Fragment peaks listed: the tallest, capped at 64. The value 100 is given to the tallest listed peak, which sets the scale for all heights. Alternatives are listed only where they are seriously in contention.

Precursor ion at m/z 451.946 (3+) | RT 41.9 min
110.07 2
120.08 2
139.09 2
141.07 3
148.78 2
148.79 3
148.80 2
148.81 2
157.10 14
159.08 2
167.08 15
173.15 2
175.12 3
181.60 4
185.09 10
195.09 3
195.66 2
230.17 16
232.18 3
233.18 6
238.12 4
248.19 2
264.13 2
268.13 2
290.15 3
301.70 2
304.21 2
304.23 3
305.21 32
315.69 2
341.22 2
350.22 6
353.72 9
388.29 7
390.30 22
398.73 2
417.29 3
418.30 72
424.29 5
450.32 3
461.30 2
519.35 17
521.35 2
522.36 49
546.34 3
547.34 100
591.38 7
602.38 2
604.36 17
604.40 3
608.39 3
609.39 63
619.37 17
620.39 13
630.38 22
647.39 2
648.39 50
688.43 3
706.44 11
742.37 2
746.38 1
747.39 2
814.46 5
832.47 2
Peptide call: (+304.21)-LETPSAK(+304.21)
Estimated confidence: 0.99
Formula: C48[13C]14H106N10[15N]4O18
Share of listed intensity explained: 77%
Bonds covered: 5 of 6
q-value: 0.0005
What each peak is: int SA-H2O (141.07), int PS-CO (157.10), int SA (159.08), int PS-H2O (167.08), int PS (185.09), whole tag (305.21), y4^2+ (353.72), a1 (390.30), b1 (418.30), a2 (519.35), y2 (522.36), b2 (547.34), y3-H2O (591.38), y3 (609.39), a3 (620.39), b3-H2O (630.38), b3 (648.39), y4-H2O (688.43), y4 (706.44), b5-H2O (814.46), b5 (832.47)

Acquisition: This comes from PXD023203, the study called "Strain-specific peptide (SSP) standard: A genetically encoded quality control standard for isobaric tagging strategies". The sample under study is from Mus musculus. Proteins were proteolysed with trypsin. Spectra were recorded on Orbitrap Eclipse using HCD fragmentation.